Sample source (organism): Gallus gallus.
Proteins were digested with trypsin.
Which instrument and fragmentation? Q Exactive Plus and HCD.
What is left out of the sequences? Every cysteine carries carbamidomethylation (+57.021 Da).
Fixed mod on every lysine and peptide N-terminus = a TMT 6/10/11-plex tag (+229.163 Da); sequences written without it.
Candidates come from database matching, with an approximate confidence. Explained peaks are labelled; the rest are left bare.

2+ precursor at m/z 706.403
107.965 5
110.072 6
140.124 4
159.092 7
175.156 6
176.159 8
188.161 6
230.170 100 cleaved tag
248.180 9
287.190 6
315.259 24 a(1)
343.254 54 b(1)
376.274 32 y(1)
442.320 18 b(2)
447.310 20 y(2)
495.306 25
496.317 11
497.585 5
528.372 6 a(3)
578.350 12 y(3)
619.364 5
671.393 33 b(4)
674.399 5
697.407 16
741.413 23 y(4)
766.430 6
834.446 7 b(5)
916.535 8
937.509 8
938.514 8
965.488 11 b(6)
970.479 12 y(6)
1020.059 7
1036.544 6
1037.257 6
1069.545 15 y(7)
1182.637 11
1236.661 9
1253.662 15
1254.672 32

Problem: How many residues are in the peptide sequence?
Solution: 8 residues long.

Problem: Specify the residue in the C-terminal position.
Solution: K, that is, lysine.

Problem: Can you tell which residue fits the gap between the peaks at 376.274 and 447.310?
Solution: The step is 71.036; alanine (A) has residue mass 71.037 and matches it.

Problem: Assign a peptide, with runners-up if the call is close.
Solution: LVNDYMAK
ID confidence: almost certain
Close rivals: none found

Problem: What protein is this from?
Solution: S-(hydroxymethyl)glutathione dehydrogenase (RCJMB04_12i19, Q5ZK81), residues 331 to 338; number of other genes with the same peptide: 1.

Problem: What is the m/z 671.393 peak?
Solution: The signal at m/z 671.393 is annotated b(4): the first 4 residues (LVND), charge 1+.